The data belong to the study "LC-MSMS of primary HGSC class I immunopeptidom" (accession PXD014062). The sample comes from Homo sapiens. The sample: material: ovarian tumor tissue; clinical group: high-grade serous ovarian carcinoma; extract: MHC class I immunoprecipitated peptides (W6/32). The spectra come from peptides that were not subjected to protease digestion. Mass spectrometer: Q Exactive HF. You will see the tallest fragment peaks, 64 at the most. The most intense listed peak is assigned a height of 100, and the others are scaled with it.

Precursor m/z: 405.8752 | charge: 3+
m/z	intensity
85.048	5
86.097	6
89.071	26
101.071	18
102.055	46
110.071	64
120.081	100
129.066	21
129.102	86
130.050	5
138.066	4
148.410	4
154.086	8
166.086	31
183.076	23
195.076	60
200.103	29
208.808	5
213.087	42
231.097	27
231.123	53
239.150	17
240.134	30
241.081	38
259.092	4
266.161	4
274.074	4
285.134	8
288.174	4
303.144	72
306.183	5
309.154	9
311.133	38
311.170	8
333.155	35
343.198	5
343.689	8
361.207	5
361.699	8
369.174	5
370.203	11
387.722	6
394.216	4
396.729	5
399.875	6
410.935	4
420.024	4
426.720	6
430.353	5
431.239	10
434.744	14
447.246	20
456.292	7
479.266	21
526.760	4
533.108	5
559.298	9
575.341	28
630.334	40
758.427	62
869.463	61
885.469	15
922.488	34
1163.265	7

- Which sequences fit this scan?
  EEAQKAQKHF
Certainty: 0.99
Runners-up: none

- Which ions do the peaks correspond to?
  101.07 -> Q immonium; 102.06 -> a1; 110.07 -> H immonium; 120.08 -> F immonium; 166.09 -> y1; 200.10 -> int. AQ; 231.10 -> a2; 241.08 -> b2-H2O; 259.09 -> b2; 266.16 -> int. KH; 285.13 -> b5-NH3^2; 303.14 -> y2; 394.22 -> int. QKH; 399.88 -> precursor-H2O^3; 431.24 -> y3; 456.29 -> int. KAQK; 479.27 -> y8^2; 559.30 -> y4; 630.33 -> y5; 758.43 -> y6; 869.46 -> y7-NH3

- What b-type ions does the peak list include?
  b2.